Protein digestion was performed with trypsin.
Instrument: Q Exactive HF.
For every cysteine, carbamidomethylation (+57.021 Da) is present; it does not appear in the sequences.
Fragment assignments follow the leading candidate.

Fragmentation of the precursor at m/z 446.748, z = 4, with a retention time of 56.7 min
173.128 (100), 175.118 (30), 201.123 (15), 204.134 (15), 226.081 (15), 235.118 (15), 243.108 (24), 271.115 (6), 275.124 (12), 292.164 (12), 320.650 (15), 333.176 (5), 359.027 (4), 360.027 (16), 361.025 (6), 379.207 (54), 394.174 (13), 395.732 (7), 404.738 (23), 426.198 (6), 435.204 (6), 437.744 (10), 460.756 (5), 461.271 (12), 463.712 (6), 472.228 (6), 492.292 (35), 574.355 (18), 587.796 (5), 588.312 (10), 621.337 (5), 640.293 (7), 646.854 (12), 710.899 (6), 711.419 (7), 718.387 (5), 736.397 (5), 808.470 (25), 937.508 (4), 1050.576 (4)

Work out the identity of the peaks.
173.128 [a2], 808.470 [y7], 243.108 [internal NQ], 404.738 [y7++], 574.355 [y5], 201.123 [b2], 235.118 [internal PH], 204.134 [y2], 292.164 [internal YK], 461.271 [y4], 646.854 [y11++], 588.312 [b5-H2O], 395.732 [y7-H2O++], 711.419 [y6], 710.899 [y12++], 333.176 [y3], 937.508 [y8]

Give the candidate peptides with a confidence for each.
  TVYKNQIEPHLKEGK (0.99)

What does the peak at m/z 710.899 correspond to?
The ion y12++ accounts for m/z 710.899: the last 12 residues (KNQIEPHLKEGK), charge 2+.

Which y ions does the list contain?
y2, y3, y4, y5, y6, y7, y8, y11 and y12.